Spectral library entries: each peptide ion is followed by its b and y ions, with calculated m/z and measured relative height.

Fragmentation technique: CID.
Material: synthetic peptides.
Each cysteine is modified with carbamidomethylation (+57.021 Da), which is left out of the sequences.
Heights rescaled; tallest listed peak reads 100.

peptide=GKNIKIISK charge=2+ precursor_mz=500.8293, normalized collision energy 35
147.113 [3] <y1>
186.124 [34] <b2>
234.145 [24] <y2>
271.176 [1] <b5++>
294.708 [2] <y5++>
300.167 [10] <b3>
327.719 [2] <b6++>
347.229 [19] <y3>
351.250 [2] <y6++>
384.261 [6] <b7++>
408.271 [49] <y7++>
413.251 [21] <b4>
427.777 [8] <b8++>
460.313 [28] <y4>
472.319 [18] <y8++>
541.346 [13] <b5>
588.408 [44] <y5>
654.430 [16] <b6>
701.492 [41] <y6>
767.514 [41] <b7>
815.535 [100] <y7>
854.546 [28] <b8>

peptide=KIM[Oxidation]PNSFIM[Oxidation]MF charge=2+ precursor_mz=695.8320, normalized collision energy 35
242.186 [1] <b2>
297.127 [15] <y2>
389.222 [26] <b3>
444.162 [20] <y3>
474.255 [1] <b8++>
547.772 [45] <b9++>
557.246 [12] <y4>
600.317 [6] <b5>
613.293 [100] <b10++>
687.349 [11] <b6>
704.315 [2] <y5>
791.347 [4] <y6>
834.418 [14] <b7>
947.502 [36] <b8>
1002.442 [36] <y8>
1094.537 [43] <b9>
1149.478 [4] <y9>
1225.578 [4] <b10>

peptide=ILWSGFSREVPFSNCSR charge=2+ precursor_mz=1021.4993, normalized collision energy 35
422.182 [2] <y3>
474.259 [1] <b8++>
500.287 [3] <b4>
536.225 [4] <y4>
588.314 [2] <b10++>
623.257 [11] <y5>
626.299 [6] <y10++>
669.815 [3] <y11++>
704.377 [4] <b6>
710.375 [1] <b12++>
743.349 [9] <y12++>
753.891 [2] <b13++>
770.325 [6] <y6>
771.860 [8] <y13++>
791.409 [3] <b7>
815.376 [7] <y14++>
867.378 [100] <y7>
890.927 [12] <b15++>
908.415 [10] <y15++>
934.443 [10] <b16++>
947.510 [19] <b8>
964.957 [11] <y16++>
966.446 [52] <y8>
1076.552 [40] <b9>
1095.489 [21] <y9>
1175.621 [53] <b10>
1272.674 [3] <b11>
1338.622 [3] <y11>
1419.742 [12] <b12>
1506.774 [7] <b13>
1620.817 [4] <b14>
1780.848 [3] <b15>
1867.880 [8] <b16>

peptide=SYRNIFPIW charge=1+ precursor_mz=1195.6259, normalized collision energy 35
407.204 [25] <b3>
415.234 [19] <y3>
521.247 [36] <b4>
562.302 [31] <y4>
634.331 [25] <b5>
675.386 [3] <y5>
781.399 [75] <b6>
789.429 [3] <y6>
878.452 [17] <b7>
945.531 [25] <y7>
991.536 [100] <b8>
1108.594 [6] <y8>

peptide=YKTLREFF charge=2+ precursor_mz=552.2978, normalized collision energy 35
166.086 [2] <y1>
292.166 [30] <b2>
313.155 [4] <y2>
393.213 [5] <b3>
396.224 [1] <b6++>
469.758 [41] <b7++>
470.766 [16] <y7++>
506.297 [4] <b4>
598.298 [6] <y4>
662.398 [3] <b5>
711.382 [20] <y5>
791.441 [5] <b6>
812.430 [100] <y6>
938.509 [6] <b7>
940.525 [1] <y7>